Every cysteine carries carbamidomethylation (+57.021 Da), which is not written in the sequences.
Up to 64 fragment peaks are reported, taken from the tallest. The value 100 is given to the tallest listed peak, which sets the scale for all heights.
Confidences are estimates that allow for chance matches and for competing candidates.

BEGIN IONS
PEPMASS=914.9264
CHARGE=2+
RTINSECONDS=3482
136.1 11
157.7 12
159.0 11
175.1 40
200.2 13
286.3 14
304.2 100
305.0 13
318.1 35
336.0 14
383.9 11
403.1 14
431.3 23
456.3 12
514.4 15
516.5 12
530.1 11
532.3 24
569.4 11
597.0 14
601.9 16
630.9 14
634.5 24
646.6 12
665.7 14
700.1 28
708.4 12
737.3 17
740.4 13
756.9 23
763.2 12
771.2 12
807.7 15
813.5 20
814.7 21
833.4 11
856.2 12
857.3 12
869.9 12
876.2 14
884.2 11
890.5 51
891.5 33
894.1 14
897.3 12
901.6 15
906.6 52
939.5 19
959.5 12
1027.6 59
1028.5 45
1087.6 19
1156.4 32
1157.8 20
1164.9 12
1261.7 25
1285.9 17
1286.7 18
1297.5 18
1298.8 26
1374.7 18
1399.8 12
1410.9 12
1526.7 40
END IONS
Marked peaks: 304.2 (y2); 532.3 (y4); 833.4 (y7); 890.5 (y8); 1027.6 (y9); 514.4 (y9^2); 1156.4 (y10); 700.1 (y12^2); 318.1 (b3); 431.3 (b4); 939.5 (b8); 1297.5 (b12); 175.1 (y1 or a2); 891.5 (y8 isotope); 1028.5 (y9 isotope)
What it could be:
  AMDILEEHGSVDLDER, probability 99%
Calculated monoisotopic mass: 1827.8309 Da; Intensity explained: 40%; Bond coverage: 8 of 15; Measured neutral mass: 1827.838 Da; Residues whose order the peaks leave open: A1-D3, L5-E6, S10-D12, L13-D14, E15-R16

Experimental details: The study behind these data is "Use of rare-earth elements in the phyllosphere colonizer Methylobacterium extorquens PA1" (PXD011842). Sample: Methylorubrum extorquens PA1. Conditions of this sample: strain: PA1; material: bacterial cells; setting: in planta (Arabidopsis thaliana phyllosphere). Cleavage enzyme: trypsin. Instrument used: Orbitrap Fusion. Fragmentation used: HCD. Low-resolution MS/MS; allow 0.5 m/z on fragment masses.